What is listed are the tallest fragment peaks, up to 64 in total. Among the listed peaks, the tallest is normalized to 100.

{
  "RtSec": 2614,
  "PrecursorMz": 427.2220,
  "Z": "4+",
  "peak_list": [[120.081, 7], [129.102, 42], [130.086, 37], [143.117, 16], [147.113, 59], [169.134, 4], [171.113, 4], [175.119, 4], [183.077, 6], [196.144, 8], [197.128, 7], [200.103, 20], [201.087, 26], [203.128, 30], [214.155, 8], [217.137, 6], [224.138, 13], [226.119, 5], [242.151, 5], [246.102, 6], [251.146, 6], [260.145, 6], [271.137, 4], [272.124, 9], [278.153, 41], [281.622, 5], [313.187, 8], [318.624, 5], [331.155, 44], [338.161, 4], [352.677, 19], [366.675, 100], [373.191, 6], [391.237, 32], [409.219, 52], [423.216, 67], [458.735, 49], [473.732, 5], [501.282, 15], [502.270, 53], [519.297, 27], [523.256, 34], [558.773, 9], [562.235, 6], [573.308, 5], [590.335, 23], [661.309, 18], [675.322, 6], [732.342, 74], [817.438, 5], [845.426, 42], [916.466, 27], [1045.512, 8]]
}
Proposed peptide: AVHTHDAIAEAAQLMK (very high, 99%)
Modified residues: none | Chemical formula: C73H120N22O23S | Error: -1.7 ppm | Cleavages seen: 12 of 15 | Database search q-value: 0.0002
Annotation: [(129.102, "y1-H2O"), (130.086, "y1-NH3"), (143.117, "a2"), (147.113, "y1"), (171.113, "b2"), (183.077, "AE-H2O internal"), (200.103, "AQ internal"), (201.087, "AE internal"), (214.155, "QL-CO internal"), (242.151, "QL internal"), (260.145, "y2-H2O"), (272.124, "AEA internal"), (278.153, "y2"), (313.187, "AQL internal"), (331.155, "b6 2+"), (366.675, "b7 2+"), (373.191, "QLM internal"), (391.237, "y3"), (409.219, "b4"), (423.216, "b8 2+"), (458.735, "b9 2+"), (501.282, "y4-H2O"), (502.270, "y4-NH3"), (519.297, "y4"), (523.256, "b10 2+"), (558.773, "b11 2+"), (573.308, "y5-NH3"), (590.335, "y5"), (661.309, "b6"), (732.342, "b7"), (845.426, "b8"), (916.466, "b9"), (1045.512, "b10")]

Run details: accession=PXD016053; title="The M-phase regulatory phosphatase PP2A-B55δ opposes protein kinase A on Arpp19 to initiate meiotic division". Sample species: Xenopus laevis. Proteins were subjected to digestion with trypsin. These spectra were measured on Q Exactive Plus.